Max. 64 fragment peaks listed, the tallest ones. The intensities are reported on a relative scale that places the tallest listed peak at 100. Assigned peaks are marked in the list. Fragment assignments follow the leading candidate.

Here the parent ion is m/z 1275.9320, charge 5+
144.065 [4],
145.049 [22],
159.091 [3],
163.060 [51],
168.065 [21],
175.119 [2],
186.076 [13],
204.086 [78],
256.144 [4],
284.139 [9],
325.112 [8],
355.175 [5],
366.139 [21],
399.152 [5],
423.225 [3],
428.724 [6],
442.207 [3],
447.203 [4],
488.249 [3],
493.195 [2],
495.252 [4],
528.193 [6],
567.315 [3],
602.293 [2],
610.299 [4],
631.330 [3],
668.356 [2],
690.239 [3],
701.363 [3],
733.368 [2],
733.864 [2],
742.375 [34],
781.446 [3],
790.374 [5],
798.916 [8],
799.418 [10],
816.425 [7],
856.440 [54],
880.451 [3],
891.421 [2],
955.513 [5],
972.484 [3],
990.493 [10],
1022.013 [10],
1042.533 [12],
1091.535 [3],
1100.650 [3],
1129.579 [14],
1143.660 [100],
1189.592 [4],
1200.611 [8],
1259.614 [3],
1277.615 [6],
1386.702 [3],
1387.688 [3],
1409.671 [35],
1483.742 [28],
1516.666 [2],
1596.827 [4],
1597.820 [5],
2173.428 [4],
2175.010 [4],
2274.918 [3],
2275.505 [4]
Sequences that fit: none found

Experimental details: Organism: Rattus norvegicus. Recorded for this sample: material: beta cell line (insulinoma cells); extract: anti-FLAG co-immunoprecipitate, on-bead tryptic digest. Protease for the digest: trypsin. Instrument: Q Exactive, HCD.